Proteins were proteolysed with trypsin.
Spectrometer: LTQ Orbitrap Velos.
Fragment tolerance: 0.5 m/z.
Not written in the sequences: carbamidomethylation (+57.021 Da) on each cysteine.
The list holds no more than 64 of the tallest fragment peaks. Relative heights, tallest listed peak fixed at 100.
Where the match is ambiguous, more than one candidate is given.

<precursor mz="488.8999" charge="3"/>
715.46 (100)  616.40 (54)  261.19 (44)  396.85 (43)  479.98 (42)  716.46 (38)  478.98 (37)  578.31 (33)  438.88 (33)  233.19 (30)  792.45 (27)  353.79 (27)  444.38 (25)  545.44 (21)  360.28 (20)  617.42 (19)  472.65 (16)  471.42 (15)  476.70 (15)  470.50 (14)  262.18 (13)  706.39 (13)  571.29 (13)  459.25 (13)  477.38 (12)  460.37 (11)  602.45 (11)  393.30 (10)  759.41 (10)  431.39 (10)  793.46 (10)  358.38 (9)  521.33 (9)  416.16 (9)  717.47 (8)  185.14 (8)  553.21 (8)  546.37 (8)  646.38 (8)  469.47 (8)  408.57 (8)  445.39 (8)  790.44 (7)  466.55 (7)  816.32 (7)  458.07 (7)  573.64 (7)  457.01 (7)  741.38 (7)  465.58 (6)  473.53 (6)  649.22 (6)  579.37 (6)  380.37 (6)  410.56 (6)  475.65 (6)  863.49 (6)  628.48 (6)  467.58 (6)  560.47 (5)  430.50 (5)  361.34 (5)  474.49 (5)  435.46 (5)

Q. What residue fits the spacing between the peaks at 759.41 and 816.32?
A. The distance between the peaks is 56.91, which fits the residue mass of glycine (G), 57.02.

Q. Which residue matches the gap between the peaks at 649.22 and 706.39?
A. For a gap of 57.17, the match is glycine (G), with residue mass 57.02.

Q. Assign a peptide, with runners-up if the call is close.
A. ENMTIGIGAGQMSR (near certain)

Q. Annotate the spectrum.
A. y4++ (261.19); y7++ (353.79); b7++ (380.37); y3 (393.30); y9++ (438.88); b9++ (444.38); b4-NH3 (459.25); b10++ (472.65); y4 (521.33); b5-H2O (571.29); y5 (578.31); y5 iso1 (579.37); b12++ or y12-H2O++ (602.45); b6 (646.38); y6 (649.22); y7 (706.39); b7-H2O (741.38); b7 (759.41); b8 (816.32)

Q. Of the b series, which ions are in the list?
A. b6, b7, b8, b9 and b10.

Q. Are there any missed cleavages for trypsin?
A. No site was missed.

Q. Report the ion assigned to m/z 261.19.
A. Identity of m/z 261.19: y4++ - the last 4 residues (QMSR), charge 2+.